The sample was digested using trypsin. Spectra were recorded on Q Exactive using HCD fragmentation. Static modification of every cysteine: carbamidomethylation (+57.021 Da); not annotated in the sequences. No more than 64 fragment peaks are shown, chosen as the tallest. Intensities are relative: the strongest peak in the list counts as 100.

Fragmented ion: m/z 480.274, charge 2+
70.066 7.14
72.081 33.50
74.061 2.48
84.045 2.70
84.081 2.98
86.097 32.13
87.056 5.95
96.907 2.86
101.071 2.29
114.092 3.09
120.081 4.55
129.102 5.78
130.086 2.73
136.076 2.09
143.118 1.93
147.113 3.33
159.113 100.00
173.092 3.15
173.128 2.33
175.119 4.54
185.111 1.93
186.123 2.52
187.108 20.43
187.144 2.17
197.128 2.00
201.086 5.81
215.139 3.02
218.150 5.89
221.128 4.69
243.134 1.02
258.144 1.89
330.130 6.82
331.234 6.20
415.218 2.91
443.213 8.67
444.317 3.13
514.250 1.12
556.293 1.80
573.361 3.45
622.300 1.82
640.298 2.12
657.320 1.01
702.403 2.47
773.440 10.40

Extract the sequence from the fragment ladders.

Precursor: m/z 480.274; charge: 2+; neutral mass: 958.533 Da.

y series, read from the C-terminus, starting from water plus a proton (19.018):
y1 147.113: +128.095 = K
y2 218.150: +71.037 = A
y3 331.234: +113.084 = L/I
y4 444.317: +113.083 = L/I
y5 573.361: +129.044 = E
y6 702.403: +129.042 = E
y7 773.440: +71.037 = A
Gap between the last y ion and the whole peptide (MH+): 186.10 = tentatively S + V, order unknown

From the N-terminus, the b series, with one proton (1.007) as its origin:
b2 187.108: +186.101 = tentatively S + V, order unknown
b3 258.144: +71.036 = A

These singly charged ions give only part of the sequence: [gap 186.101]AEELLAK. Read L as L or I.

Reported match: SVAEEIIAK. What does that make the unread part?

- SV: calculated 186.100, observed 186.101
The peptide's calculated mass is 958.534 Da.

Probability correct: 0.99
What each peak is: 72.081 (V immonium); 84.045 (E-H2O immonium); 84.081 (K-NH3 immonium); 86.097 (L/I immonium); 129.102 (y1-H2O); 130.086 (y1-NH3); 147.113 (y1); 159.113 (a2); 173.092 (AE-CO internal); 187.108 (b2); 201.086 (AE internal); 215.139 (EI-CO internal); 218.150 (y2); 243.134 (EI internal); 258.144 (b3); 330.130 (AEE internal); 331.234 (y3); 443.213 (AEEI internal); 444.317 (y4); 573.361 (y5); 702.403 (y6); 773.440 (y7)